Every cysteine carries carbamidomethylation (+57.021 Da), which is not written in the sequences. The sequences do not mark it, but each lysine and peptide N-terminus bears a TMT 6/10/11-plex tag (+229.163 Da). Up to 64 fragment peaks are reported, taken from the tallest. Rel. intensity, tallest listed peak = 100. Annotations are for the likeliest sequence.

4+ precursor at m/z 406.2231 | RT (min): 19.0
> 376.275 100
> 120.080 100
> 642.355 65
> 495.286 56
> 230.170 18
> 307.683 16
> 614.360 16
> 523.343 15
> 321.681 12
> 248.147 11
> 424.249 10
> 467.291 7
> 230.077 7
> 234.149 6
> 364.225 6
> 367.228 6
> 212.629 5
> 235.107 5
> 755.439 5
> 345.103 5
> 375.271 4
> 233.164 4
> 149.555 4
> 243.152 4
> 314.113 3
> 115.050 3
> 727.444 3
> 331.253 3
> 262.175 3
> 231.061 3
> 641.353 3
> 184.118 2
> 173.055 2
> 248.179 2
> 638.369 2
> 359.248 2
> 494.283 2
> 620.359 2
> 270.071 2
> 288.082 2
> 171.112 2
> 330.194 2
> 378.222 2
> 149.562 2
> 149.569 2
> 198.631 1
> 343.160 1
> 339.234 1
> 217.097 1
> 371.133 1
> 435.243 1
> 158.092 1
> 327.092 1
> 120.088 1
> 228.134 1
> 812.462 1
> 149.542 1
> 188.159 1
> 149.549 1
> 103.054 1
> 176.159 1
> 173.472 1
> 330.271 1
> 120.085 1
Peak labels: {"y1 +K": 376.275, "y2 +F": 523.343, "y2 2+": 262.175, "y3 +D": 638.369, "b1 +H": 367.228, "b1 2+": 184.118, "b2 +G": 424.249, "b2 2+": 212.629, "b3 +A": 495.286, "b3 2+": 248.147, "b4 +F": 642.355, "b4 2+": 321.681, "b5 +I": 755.439, "b5 2+": 378.222, "b6 +G": 812.462, "b7 2+ +G": 435.243, "y1-NH3": 359.248, "y3-H2O": 620.359, "a1": 339.234, "a3": 467.291, "a4": 614.360, "a5": 727.444, "int. GG": 115.050, "int. IG": 171.112, "int. GD": 173.055, "int. IGG": 228.134, "int. GGD": 230.077, "int. DD": 231.061, "int. GDD": 288.082, "int. IGGD": 343.160, "int. GGDD": 345.103, "imm. F": 120.080, "intact tag": 230.170}
Rank 1: HGAFIGGDDFK 99%
Modified residues: only the fixed ones
Theoretical neutral mass: 1620.8666 Da
Precursor mass error: -2.0 ppm
Matched intensity: 85%
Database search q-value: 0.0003
From protein: inositol-3-phosphate synthase (CTHT_0052500, G0SDP4)
Organism: Chaetomium thermophilum
Order taken from the database: none

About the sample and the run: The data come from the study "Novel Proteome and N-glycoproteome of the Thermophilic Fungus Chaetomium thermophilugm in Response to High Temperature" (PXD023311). The sample was sourced from Thermochaetoides thermophila. Recorded for this sample: strain: CGMCC 3.17990; material: mycelium; medium: CCM medium; time: 3 days growth; temperature: 30, 50 and 55 °C mixed in one TMT set; fraction: 18. Digestion of the proteins employed trypsin. Mass spectrometer: Q Exactive Plus. Fragmentation method: HCD.